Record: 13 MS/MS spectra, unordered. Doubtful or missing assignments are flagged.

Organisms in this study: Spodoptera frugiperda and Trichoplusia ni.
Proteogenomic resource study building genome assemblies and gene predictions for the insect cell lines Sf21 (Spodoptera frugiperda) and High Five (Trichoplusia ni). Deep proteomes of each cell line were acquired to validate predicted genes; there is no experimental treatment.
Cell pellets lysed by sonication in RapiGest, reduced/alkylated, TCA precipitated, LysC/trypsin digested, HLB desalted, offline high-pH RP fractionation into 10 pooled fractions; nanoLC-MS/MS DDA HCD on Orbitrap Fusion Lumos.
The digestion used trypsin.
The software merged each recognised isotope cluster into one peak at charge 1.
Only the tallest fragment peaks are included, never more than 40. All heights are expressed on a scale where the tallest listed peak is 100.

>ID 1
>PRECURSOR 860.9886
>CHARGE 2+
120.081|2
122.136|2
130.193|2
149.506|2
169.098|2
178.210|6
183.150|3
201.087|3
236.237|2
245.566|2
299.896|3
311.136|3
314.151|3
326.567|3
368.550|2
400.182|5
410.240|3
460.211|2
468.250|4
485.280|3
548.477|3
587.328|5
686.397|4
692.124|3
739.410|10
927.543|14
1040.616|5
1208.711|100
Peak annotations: y7 587.328 | y8 +V 686.397 | y11 +GAL 927.543 | y12 +L 1040.616 | y14 +PA 1208.711 | b2 +AE 201.087 | b5 +AGA 400.182 | b4-H2O 311.136 | PA internal 169.098 | PALGA internal 410.240
Peptide call: AEAGALPALGALVAGAAAAR
Reliability: good, 90%
Mods: none
Theoretical neutral mass: 1719.9632 Da
Precursor mass error: -0.3 ppm
Matched intensity: 72%
From protein: Methylcytosine dioxygenase TET (LOC113502725, A0A7E5WIL9)

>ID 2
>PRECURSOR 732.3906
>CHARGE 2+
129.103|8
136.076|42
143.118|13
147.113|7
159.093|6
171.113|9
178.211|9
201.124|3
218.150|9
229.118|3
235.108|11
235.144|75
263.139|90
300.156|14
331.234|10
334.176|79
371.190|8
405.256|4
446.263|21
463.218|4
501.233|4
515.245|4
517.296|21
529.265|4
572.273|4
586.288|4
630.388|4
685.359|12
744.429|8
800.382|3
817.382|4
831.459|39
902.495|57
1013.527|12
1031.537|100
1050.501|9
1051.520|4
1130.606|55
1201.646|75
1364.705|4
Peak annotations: y1 +K 147.113 | y2 +A 218.150 | y3 +I 331.234 | y4 +D 446.263 | y5 +A 517.296 | y6 +I 630.388 | y7 +N 744.429 | y8 +S 831.459 | y9 +A 902.495 | y10 +E 1031.537 | y11 +V 1130.606 | y12 +A 1201.646 | y13 +Y 1364.705 | b2 +VY 263.139 | b3 +A 334.176 | y1-H2O 129.103 | y2-NH3 201.124 | y10-H2O 1013.527 | a2 235.144 | AV-CO internal 143.118 | AV internal 171.113 | VE internal 229.118 | YA internal 235.108 | AVE internal 300.156 | AVEA internal 371.190 | YAVE internal 463.218 | imm Y 136.076
Peptide call: VYAVEASNIADIAK
Reliability: firm, 99%
Mods: none
Theoretical neutral mass: 1462.7668 Da
Precursor mass error: -0.1 ppm
Matched intensity: 92%
From protein: type I protein arginine methyltransferase (LOC113504193, A0A7E5WP84)

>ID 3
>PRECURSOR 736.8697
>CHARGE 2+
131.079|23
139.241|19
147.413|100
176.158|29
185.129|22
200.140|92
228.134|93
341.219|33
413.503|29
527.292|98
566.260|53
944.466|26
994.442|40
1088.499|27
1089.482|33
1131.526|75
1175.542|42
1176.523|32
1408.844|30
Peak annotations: y5 527.292 | y11 1088.499 | y12 +S 1175.542 | b2 +LA 185.129
Peptide call: LALSGSNSTDPTGPR
Reliability: good, 90%
Mods: none
Theoretical neutral mass: 1471.7267 Da
Precursor mass error: -1.2 ppm
Matched intensity: 21%
From protein: Rabphilin-3A isoform X1 (LOC113494242, A0A7E5VIY1)

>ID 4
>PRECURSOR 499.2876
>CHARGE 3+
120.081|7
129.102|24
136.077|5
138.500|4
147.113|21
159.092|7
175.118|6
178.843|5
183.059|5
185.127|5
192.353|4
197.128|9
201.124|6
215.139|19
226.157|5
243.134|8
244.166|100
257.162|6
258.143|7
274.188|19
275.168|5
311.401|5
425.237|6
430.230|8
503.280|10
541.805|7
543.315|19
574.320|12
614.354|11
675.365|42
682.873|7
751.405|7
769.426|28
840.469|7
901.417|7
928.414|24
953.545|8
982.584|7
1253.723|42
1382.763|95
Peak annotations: y1 +K 147.113 | y2 +P 244.166 | y4 +GE 430.230 | y5 +L 543.315 | y6 +A 614.354 | y12 1253.723 | y13 +E 1382.763 | b2 +IE 243.134 | b7 769.426 | b9 +LA 953.545 | y1-H2O 129.102 | y2-H2O 226.157 | y13-H2O++ 682.873 | b7-H2O 751.405 | a2 215.139 | LA internal 185.127
Peptide call: IEARPTTLALGEPK
Reliability: firm, 99%
Mods: none
Theoretical neutral mass: 1494.8406 Da
Precursor mass error: +0.3 ppm
Matched intensity: 65%

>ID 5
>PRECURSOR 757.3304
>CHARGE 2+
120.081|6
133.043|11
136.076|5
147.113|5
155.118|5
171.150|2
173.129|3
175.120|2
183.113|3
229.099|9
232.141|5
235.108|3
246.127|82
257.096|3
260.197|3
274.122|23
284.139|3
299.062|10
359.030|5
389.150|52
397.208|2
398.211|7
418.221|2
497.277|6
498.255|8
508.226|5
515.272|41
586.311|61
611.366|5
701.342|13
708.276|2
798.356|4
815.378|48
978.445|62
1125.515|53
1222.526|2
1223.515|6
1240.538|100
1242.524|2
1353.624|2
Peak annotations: y1 +R 175.120 | y2 +G 232.141 | y3 +W 418.221 | y4 +P 515.272 | y5 +A 586.311 | y6 +D 701.342 | y7 +N 815.378 | y8 +Y 978.445 | y9 +F 1125.515 | y10 +D 1240.538 | y11 +L 1353.624 | b2 +C[+57.0215]L 274.122 | b3 +D 389.150 | y7-NH3 798.356 | y10-H2O 1222.526 | y10-NH3 1223.515 | a1 133.043 | a2 246.127 | PW internal 284.139 | imm F 120.081 | imm Y 136.076
Peptide call: C[+57.0215]LDFYNDAPWGR
Reliability: firm, 99%
Mods: carbamidomethylation on C1
Theoretical neutral mass: 1512.6456 Da
Precursor mass error: +0.4 ppm
Matched intensity: 87%

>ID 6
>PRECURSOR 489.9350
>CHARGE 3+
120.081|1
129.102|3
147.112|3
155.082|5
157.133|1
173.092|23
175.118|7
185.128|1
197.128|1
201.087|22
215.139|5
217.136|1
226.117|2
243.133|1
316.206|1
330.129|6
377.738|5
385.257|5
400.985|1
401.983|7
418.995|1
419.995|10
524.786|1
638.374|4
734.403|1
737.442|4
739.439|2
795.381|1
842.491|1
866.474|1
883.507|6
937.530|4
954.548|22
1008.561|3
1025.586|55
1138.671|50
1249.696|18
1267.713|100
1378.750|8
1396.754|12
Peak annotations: y1 +R 175.118 | y3 +PL 385.257 | y6++ +VNR 377.738 | y7 +E 883.507 | y8 +A 954.548 | y9 +A 1025.586 | y10 +L 1138.671 | y11 +E 1267.713 | y12 +E 1396.754 | b2 +AE 201.087 | b3 +E 330.129 | y5-NH3 638.374 | y6-NH3 737.442 | y8-NH3 937.530 | y9-NH3 1008.561 | y11-H2O 1249.696 | y12-H2O 1378.750 | a2 173.092 | prec++ 734.403 | LA-CO internal 157.133 | LA internal 185.128 | EL-CO internal 215.139 | EL internal 243.133
Peptide call: AEELAAEVNRPLR
Reliability: firm, 99%
Mods: none
Theoretical neutral mass: 1466.7841 Da
Precursor mass error: -0.7 ppm
Matched intensity: 89%

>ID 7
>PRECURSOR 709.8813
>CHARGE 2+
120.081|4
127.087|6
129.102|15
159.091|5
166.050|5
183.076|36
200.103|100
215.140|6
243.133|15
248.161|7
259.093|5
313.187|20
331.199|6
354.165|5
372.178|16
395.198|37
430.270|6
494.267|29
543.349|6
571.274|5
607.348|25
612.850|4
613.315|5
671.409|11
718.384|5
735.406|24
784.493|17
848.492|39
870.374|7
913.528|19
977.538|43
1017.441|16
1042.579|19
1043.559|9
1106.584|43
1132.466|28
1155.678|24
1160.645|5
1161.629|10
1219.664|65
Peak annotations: y2 +TK 248.161 | y3 +M[+15.9949] 395.198 | y4 +V 494.267 | y5 +I 607.348 | y6 +Q 735.406 | y7 +L 848.492 | y8 +E 977.538 | y9 +E 1106.584 | y10 +L 1219.664 | b2 +AQ 200.103 | b3 +L 313.187 | b5 +EE 571.274 | y1-H2O 129.102 | y3-CH4SO 331.199 | y4-CH4SO 430.270 | y5-CH4SO 543.349 | y6-CH4SO 671.409 | y6-NH3 718.384 | y7-CH4SO 784.493 | y9-CH4SO 1042.579 | b2-NH3 183.076 | LE-CO internal 215.140 | LE internal 243.133 | EE internal 259.093 | LEE-H2O internal 354.165 | LEE internal 372.178
Peptide call: AQLEELQIVM[+15.9949]TK
Reliability: firm, 99%
Mods: oxidation on M10
Theoretical neutral mass: 1417.7487 Da
Precursor mass error: -0.4 ppm
Matched intensity: 81%
From protein: Myosin heavy chain, non-muscle isoform X1 (LOC113492215, A0A7E5VAS2)

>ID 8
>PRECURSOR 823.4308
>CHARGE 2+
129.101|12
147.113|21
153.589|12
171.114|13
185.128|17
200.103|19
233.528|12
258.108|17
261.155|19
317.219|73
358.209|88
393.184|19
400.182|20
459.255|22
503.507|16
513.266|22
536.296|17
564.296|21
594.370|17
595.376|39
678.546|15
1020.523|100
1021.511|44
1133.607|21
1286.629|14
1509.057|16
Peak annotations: y1 +K 147.113 | y2 +N 261.155 | y3 +P 358.209 | y4 +T 459.255 | y10 1020.523 | y11 +I 1133.607 | b2 +LA 185.128 | b5 +AQE 513.266 | y1-H2O 129.101 | IG internal 171.114 | AQ internal 200.103 | QE internal 258.108 | AAQE internal 400.182
Peptide call: LAAQEIGGAQFTTPNK
Reliability: good, 90%
Mods: none
Theoretical neutral mass: 1644.8471 Da
Precursor mass error: -0.1 ppm
Matched intensity: 55%
From protein: Meiosis-specific coiled-coil domain-containing protein MEIOC-like isoform X1 (LOC113499161, A0A7E5W4Z3)

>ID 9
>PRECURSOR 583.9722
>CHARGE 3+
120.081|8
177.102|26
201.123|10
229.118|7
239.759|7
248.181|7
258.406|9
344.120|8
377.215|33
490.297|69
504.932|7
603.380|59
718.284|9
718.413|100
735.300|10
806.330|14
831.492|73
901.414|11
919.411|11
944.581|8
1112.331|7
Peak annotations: y3 +TTR 377.215 | y4 +L 490.297 | y5 +I 603.380 | y6 +D 718.413 | y7 +I 831.492 | y8 +I 944.581 | b7 735.300 | b8 +A 806.330 | b9 +I 919.411 | b9-H2O 901.414 | a2 177.102 | ID-CO internal 201.123 | ID internal 229.118 | imm F 120.081
Peptide call: GFGTDEQAIIDILTTR
Reliability: good, 90%
Mods: none
Theoretical neutral mass: 1748.8945 Da
Precursor mass error: +0.2 ppm
Matched intensity: 89%

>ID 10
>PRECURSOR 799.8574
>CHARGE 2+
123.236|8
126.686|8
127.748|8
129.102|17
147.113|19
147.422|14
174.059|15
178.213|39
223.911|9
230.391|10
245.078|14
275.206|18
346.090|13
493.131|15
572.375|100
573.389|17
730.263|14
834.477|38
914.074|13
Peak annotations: y1 +K 147.113 | y2 +K 275.206 | y5 +PSL 572.375 | y7 +FD 834.477 | b1 +[+42.0106]-M 174.059 | y1-H2O 129.102 | DDD internal 346.090
Peptide call: [+42.0106]-MDDDM[+15.9949]VFDPSLKK
Reliability: fair, 80%
Lower-ranked matches: [+42.0106]-M[+15.9949]DDDMVFDPSLKK, speculative, 10%

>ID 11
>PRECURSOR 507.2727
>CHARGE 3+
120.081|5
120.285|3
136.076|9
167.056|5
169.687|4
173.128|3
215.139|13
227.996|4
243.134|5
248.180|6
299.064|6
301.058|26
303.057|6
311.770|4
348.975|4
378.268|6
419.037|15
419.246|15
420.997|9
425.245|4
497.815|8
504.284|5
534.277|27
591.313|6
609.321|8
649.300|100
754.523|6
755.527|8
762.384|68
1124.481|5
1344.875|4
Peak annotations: y3 +MLR 419.246 | y4 +D 534.277 | y5 +D 649.300 | y6 +I 762.384 | b2 +EI 243.134 | a2 215.139
Peptide call: EIITTSIIDDMLR
Reliability: good, 90%
Mods: none
Theoretical neutral mass: 1518.7963 Da
Precursor mass error: -0.0 ppm
Matched intensity: 57%
From protein: Bifunctional lysine-specific demethylase and histidyl-hydroxylase (LOC113505739, A0A7E5WU31)

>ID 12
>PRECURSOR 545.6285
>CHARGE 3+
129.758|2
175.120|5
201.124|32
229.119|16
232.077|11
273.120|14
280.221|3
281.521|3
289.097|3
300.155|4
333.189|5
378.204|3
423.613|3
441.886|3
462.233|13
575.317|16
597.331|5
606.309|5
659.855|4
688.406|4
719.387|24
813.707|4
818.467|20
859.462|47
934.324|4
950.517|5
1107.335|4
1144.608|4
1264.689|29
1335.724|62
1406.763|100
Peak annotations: y1 +R 175.120 | y9 950.517 | y11++ +SR 597.331 | y12 +A 1264.689 | y13 +A 1335.724 | y14 +A 1406.763 | b2 +DL 229.119 | b3 +A 300.155 | y13-NH3++ 659.855 | a2 201.124
Peptide call: DLAAASRPAAHSAQLR
Reliability: good, 90%
Mods: none
Theoretical neutral mass: 1633.8649 Da
Precursor mass error: -0.7 ppm
Matched intensity: 57%
From protein: Fanconi anemia group I protein homolog (LOC113492095, A0A7E5VA98)

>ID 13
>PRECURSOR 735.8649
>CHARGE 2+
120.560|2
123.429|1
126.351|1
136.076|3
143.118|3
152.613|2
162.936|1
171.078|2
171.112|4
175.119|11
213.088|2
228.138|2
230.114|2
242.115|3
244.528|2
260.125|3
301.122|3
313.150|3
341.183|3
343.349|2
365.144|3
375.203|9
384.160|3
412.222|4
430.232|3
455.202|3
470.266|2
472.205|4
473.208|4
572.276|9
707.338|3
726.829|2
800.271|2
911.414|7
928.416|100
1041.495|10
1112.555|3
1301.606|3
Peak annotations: y1 +R 175.119 | y7 928.416 | y8 +I 1041.495 | y9 +A 1112.555 | b2 +AV 171.112 | b5 +STA 430.232 | b4-H2O 341.183 | b5-H2O 412.222 | a2 143.118 | STA-H2O internal 242.115 | STA internal 260.125 | imm Y 136.076
Peptide call: AVSTAIPTYYNDR
Reliability: good, 90%
Mods: none
Theoretical neutral mass: 1469.7151 Da
Precursor mass error: +0.1 ppm
Matched intensity: 65%